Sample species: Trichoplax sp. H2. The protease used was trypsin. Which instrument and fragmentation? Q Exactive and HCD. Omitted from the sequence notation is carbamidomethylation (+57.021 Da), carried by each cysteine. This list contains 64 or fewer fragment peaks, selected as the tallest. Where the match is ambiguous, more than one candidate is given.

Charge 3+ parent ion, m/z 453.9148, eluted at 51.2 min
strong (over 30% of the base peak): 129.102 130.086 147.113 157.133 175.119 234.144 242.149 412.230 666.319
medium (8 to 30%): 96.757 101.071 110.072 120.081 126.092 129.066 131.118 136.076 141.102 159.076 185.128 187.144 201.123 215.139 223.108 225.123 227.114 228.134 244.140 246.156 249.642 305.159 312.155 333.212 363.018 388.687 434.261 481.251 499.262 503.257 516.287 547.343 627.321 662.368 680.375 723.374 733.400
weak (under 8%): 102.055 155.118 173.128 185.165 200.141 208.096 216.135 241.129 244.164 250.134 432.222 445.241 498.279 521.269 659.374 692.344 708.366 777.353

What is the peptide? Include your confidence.
* SRPASQADLTVSK, probable

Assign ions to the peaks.
y1 +K 147.113
y2 +S 234.144
y3 +V 333.212
y4 +T 434.261
y5 +L 547.343
y6 +D 662.368
y7 +A 733.400
b2 +SR 244.140
b4 +PA 412.230
b5 +S 499.262
b5(2+) 250.134
b6 +Q 627.321
y1-H2O 129.102
y1-NH3 130.086
y2-H2O 216.135
b2-NH3 227.114
b5-H2O 481.251
b5-H2O(2+) 241.129
b6-H2O(2+) 305.159
imm(Q) 101.071

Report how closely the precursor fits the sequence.
The calculated m/z equals 453.9124; accordingly, the error equals +5.3 ppm.

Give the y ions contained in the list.
y1, y2, y3, y4, y5, y6 and y7.

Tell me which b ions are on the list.
b2, b4, b5 and b6.